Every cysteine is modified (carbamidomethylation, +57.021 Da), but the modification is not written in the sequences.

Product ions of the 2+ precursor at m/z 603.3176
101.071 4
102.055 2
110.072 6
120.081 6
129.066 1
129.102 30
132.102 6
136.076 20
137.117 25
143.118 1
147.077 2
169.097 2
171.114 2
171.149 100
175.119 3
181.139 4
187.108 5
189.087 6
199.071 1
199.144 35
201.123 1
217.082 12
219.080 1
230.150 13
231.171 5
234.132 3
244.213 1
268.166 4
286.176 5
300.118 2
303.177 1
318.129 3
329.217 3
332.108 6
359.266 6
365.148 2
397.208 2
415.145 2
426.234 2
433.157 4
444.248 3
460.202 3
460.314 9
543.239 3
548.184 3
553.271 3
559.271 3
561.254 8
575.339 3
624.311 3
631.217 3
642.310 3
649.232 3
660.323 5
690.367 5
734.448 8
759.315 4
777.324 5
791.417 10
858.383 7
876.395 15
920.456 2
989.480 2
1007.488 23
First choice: VVSETN[Deamidated]DTKVL, very strong
Modifications: deamidation on N6
Intensity explained: 59%
Bond coverage: 9 of 10
Species: Homo sapiens
Stretches of unproven order: none
Annotated peaks:
102.06: imm(E)
132.10: y1
169.10: internal VS-H2O
171.15: a2
187.11: internal VS
189.09: internal SE-CO
199.07: internal SE-H2O
199.14: b2
217.08: internal SE
230.15: internal TK
231.17: y2
268.17: b3-H2O
286.18: b3
300.12: internal SET-H2O
318.13: internal SET
329.22: internal TKV
332.11: internal TN[Deamidated]D
359.27: y3
397.21: b4-H2O
433.16: internal SETN[Deamidated]
444.25: internal DTKV
460.20: internal N[Deamidated]DTK
460.31: y4
575.34: y5
690.37: y6
791.42: y7
920.46: y8
989.48: y9-H2O
1007.49: y9

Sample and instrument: The sample originates from Homo sapiens. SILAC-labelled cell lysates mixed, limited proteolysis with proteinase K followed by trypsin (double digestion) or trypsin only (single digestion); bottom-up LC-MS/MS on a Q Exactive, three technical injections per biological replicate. Conditions of this sample: strain: MCF-7; material: cell lysate; method: SILAC, Q Exactive; silac pair: MCF-7 vs MCF-7 control. Frag. method: HCD.